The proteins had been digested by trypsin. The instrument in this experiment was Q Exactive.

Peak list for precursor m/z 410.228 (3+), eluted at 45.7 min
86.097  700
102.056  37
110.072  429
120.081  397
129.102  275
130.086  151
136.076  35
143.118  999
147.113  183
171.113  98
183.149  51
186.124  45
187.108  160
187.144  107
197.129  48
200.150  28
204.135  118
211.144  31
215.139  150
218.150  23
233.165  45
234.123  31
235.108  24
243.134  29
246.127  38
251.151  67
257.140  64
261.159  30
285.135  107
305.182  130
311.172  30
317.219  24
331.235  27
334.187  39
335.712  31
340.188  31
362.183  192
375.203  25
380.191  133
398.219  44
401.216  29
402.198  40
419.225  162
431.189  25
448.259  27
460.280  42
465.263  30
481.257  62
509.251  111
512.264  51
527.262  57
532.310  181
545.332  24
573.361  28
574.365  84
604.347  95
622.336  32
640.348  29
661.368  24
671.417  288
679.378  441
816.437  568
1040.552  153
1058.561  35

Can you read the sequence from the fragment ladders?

The neutral mass is 1227.662 Da for the 3+ precursor at m/z 410.228.

In the y series, reading runs from the C-terminus and begins at water plus a proton (19.018):
y1 147.113: +128.095 = K
y2 204.135: +57.022 = G
y3 305.182: +101.047 = T
y4 419.225: +114.043 = N
y5 532.310: +113.085 = L/I
y6 679.378: +147.068 = F
y7 816.437: +137.059 = H
y9 1058.561: +242.124 = perhaps E + L/I, or K + N (order unknown)
Whole peptide (MH+) minus the last y ion: 170.11 = perhaps A + V, or G + L/I (order unknown)

Combined: <170.11><242.124>HFLNTGK. These steps give only the mass of each gap. Each L may be isoleucine.

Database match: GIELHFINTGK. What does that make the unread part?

170.11 Da is GI, whose residues add up to 170.106.
242.124 Da is EL, whose residues add up to 242.127.
Peptide mass: 1227.661 Da (calculated).

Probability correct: 99%
Peak assignments:
immonium L/I: 86.097
immonium E: 102.056
immonium H: 110.072
immonium F: 120.081
y1-H2O: 129.102
y1-NH3: 130.086
a2: 143.118
y1: 147.113
b2: 171.113
y2-H2O: 186.124
y2-NH3: 187.108
y2: 204.135
IE-CO internal: 215.139
FI-CO internal: 233.165
IE internal: 243.134
LH internal: 251.151
HF-CO internal: 257.140
FI internal: 261.159
HF internal: 285.135
y3: 305.182
ELH-H2O internal: 362.183
FIN internal: 375.203
ELH internal: 380.191
LHF internal: 398.219
y4-H2O: 401.216
y4-NH3: 402.198
y4: 419.225
y8^2+: 465.263
HFIN internal: 512.264
ELHF internal: 527.262
y5: 532.310
y6-H2O: 661.368
y6: 679.378
y7: 816.437
y9-H2O: 1040.552
y9: 1058.561